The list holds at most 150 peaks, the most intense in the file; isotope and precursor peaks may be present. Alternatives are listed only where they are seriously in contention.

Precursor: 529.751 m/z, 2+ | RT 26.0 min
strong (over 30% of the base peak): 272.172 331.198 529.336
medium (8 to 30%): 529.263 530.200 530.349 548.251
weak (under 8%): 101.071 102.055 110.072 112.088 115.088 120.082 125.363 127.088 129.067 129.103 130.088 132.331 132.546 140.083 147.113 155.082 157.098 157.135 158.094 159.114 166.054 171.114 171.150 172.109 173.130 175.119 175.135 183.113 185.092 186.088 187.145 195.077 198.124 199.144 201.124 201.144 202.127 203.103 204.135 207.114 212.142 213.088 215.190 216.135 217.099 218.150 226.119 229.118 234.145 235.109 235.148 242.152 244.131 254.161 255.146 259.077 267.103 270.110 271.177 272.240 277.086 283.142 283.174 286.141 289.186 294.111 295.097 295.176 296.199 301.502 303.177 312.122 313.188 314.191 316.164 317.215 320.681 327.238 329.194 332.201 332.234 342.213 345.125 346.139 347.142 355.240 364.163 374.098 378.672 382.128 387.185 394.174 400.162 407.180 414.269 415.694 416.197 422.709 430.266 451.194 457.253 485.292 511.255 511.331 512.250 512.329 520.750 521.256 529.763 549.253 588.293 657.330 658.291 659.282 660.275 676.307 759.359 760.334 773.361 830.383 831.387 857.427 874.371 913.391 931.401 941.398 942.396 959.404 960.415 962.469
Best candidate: VEGPQPSC[Carbamidomethyl]GK 90%
PTMs: carbamidomethylation on C8 | Chemical formula: C43H71N13O16S | Theoretical neutral mass: 1057.4862 Da | Intensity explained: 13% | Backbone bonds with an ion: 8 of 9 | Species: Gallus gallus | Observed mass: 1057.487 Da | Order not fixed by the main ion series: V1-E2
Fragment matches: 101.071 -> immonium Q, 102.055 -> immonium E, 129.103 -> y1-H2O, 130.088 -> y1-NH3, 147.113 -> y1, 201.124 -> a2, 202.127 -> a2 13C, 204.135 -> y2, 229.118 -> b2, 286.141 -> b3, 364.163 -> y3, 378.672 -> y7-NH3(2+), 387.185 -> y7(2+), 407.180 -> y8-NH3(2+), 415.694 -> y8(2+), 416.197 -> y8(2+) 13C, 451.194 -> y4, 511.255 -> b5, 520.750 -> precursor-H2O(2+), 521.256 -> precursor-H2O(2+) 13C, 548.251 -> y5, 549.253 -> y5 13C, 659.282 -> y6-NH3, 676.307 -> y6, 773.361 -> y7, 830.383 -> y8, 831.387 -> y8 13C

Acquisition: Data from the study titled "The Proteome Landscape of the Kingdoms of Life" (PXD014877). The enzyme used for digestion was trypsin. Spectra were recorded on Q Exactive using HCD fragmentation.